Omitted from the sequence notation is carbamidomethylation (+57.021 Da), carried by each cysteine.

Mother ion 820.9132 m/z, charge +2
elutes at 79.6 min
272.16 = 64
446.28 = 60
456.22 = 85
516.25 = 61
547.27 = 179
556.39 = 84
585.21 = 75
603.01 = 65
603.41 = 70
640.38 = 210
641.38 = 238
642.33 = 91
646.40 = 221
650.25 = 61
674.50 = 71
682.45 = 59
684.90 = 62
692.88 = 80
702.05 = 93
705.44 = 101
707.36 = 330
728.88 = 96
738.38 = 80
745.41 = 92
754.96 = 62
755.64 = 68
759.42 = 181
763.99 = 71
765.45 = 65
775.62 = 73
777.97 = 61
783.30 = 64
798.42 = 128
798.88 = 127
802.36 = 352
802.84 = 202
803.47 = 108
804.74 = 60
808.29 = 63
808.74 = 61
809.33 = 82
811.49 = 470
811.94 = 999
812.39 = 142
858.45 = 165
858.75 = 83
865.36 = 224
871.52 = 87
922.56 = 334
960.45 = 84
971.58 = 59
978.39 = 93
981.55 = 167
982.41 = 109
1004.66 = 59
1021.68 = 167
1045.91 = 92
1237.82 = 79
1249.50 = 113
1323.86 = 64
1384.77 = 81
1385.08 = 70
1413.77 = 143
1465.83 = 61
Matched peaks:
446.28: y4
547.27: y5 +T
646.40: y6 +V
759.42: y7 +L
922.56: y8 +Y
1021.68: y9 +V
1237.82: y11 +SE
1384.77: y12 +F
692.88: y12^2
1004.66: y9-17
603.41: b5-17
865.36: b7-17
978.39: b8-17
811.94: p-18^2
Top candidate: QQFSEVYLVTNANK
Probability correct: 0.99
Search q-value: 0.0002
Protein: GHMP kinase N-terminal domain-containing protein (AB1Y20_001671, A0AB34KCB5)
Residues: 59-72
Organism: Prymnesium parvum
Observed mass: 1639.812 Da
Order not fixed by the main ion series: S4-E5, N11-K14

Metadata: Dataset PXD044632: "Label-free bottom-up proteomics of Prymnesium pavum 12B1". Species sampled: Prymnesium parvum. The digesting enzyme was trypsin. Setup: Orbitrap Fusion, CID. The fragment scans are low resolution (about ±0.5 m/z).